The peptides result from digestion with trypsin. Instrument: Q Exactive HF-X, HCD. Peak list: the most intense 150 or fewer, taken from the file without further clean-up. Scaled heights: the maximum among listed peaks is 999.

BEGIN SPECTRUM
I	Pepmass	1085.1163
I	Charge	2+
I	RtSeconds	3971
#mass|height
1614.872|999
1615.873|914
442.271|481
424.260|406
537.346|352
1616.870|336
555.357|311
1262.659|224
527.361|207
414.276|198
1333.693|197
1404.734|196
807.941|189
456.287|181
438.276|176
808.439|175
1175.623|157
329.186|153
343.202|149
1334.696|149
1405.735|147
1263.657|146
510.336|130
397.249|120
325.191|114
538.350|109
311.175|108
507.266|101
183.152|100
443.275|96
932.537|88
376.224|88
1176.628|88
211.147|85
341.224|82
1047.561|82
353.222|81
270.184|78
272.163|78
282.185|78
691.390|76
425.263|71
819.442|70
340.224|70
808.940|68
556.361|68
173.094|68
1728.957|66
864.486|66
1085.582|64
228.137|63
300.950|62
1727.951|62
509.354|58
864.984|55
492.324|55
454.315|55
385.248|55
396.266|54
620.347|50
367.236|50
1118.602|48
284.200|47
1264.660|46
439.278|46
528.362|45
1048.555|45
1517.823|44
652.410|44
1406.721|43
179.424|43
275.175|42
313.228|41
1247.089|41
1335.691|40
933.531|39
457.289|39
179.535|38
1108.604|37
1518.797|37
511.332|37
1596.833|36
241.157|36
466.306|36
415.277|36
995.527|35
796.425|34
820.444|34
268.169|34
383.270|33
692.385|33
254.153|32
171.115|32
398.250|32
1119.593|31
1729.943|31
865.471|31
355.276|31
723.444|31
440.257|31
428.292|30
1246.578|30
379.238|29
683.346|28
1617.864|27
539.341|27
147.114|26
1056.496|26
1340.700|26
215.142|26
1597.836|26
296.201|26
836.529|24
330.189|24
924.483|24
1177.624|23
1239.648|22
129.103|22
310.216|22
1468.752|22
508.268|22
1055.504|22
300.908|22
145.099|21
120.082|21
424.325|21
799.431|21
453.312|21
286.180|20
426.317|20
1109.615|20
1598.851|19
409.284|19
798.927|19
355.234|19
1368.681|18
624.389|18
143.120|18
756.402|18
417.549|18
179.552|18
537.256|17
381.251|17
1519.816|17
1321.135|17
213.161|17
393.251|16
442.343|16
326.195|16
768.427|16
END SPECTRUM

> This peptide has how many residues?
Residue count: 23.

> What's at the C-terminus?
Lysine [K].

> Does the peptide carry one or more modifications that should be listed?
No, there is none to report.

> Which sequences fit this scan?
TAVGLLPIAASGADIQALMTGAK
Match probability: 99%

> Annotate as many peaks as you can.
147.11: y1, 275.18: y3, 376.22: y4, 507.27: y5, 620.35: y6, 691.39: y7, 819.44: y8, 932.54: y9, 1047.56: y10, 1118.60: y11, 1175.62: y12, 1262.66: y13, 1333.69: y14, 1404.73: y15, 1517.82: y16, 1614.87: y17, 807.94: y17^2, 1727.95: y18, 864.49: y18^2, 173.09: b2, 272.16: b3, 329.19: b4, 442.27: b5, 555.36: b6, 652.41: b7, 836.53: b9, 129.10: y1-H2O, 798.93: y17-H2O^2, 799.43: y17-NH3^2, 254.15: b3-H2O, 311.18: b4-H2O, 424.26: b5-H2O, 537.35: b6-H2O, 145.10: a2, 414.28: a5, 527.36: a6, 143.12: int. AV-CO, 171.12: int. AV, 183.15: int. LP-CO, 211.15: int. LP, 228.14: int. AVG, 270.18: int. VGL, 282.19: int. PIA, 284.20: int. GLL, 341.22: int. AVGL, 343.20: int. IAAS, 353.22: int. PIAA, 381.25: int. GLLP, 383.27: int. VGLL, 440.26: int. PIAAS, 330.19: b4 isotope, 415.28: a5 isotope, 425.26: b5-H2O isotope, 443.28: b5 isotope, 508.27: y5 isotope, 528.36: a6 isotope, 538.35: b6-H2O isotope, 556.36: b6 isotope, 808.44: y17^2 isotope, 808.94: y17^2 2nd isotope, 820.44: y8 isotope, 864.98: y18^2 isotope, 1048.56: y10 isotope, 1176.63: y12 isotope, 1177.62: y12 2nd isotope, 1263.66: y13 isotope, 1264.66: y13 2nd isotope, 1334.70: y14 isotope, 1335.69: y14 2nd isotope, 1405.74: y15 isotope, 1615.87: y17 isotope, 1616.87: y17 2nd isotope, 1617.86: y17 3rd isotope, 1728.96: y18 isotope

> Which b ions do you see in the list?
b2, b3, b4, b5, b6, b7 and b9.

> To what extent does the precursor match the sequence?
theoretical_mz=1085.1010; error=+14.1 ppm.

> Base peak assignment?
m/z 1614.872 represents y17, namely the last 17 residues (PIAASGADIQALMTGAK), charge 1+.